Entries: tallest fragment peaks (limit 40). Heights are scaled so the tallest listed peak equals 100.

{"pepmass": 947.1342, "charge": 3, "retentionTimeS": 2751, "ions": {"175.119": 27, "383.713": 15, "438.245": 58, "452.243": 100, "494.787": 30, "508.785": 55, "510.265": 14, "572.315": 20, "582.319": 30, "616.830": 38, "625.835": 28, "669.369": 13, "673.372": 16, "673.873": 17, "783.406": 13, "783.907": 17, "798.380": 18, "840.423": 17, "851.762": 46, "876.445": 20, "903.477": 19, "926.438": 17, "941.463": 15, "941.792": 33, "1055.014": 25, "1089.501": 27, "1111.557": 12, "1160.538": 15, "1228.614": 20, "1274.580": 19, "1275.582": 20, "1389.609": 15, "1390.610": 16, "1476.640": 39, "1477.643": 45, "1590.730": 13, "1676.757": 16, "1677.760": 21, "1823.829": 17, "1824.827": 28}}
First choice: KRSEAPPHIFSISDNAYQYMLTDR [confident, 99%]
Formula: C125H191N35O39S
Explained intensity: 77%
Bond coverage: 15 of 23
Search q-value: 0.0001
Neutral mass: 2838.381 Da
Order taken from the database: K1-A5, Y19-D23
Peak assignments: {"175.119": "y1", "383.713": "b7^2+", "452.243": "b8^2+", "508.785": "b9^2+", "572.315": "b5", "582.319": "b10^2+", "616.830": "b11-H2O^2+", "625.835": "b11^2+", "669.369": "b6", "673.372": "b12-H2O^2+", "673.873": "b12-H2O^2+ isotope", "783.406": "b14^2+", "783.907": "b14^2+ isotope", "798.380": "y6", "840.423": "b15^2+", "903.477": "b8", "926.438": "y7", "941.463": "prec-NH3^3+", "941.792": "prec-NH3^3+ isotope", "1089.501": "y8", "1160.538": "y9", "1274.580": "y10", "1275.582": "y10 isotope", "1389.609": "y11", "1390.610": "y11 isotope", "1476.640": "y12", "1477.643": "y12 isotope", "1676.757": "y14", "1677.760": "y14 isotope", "1823.829": "y15", "1824.827": "y15 isotope"}

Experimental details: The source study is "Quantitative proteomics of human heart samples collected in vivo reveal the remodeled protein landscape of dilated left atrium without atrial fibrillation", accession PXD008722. The sample was prepared from Homo sapiens. Sample conditions: material: right atrium biopsy; clinical group: mitral valve regurgitation; fraction: 5. Protease: trypsin. The measurements used Q Exactive as the mass spectrometer and HCD for fragmentation.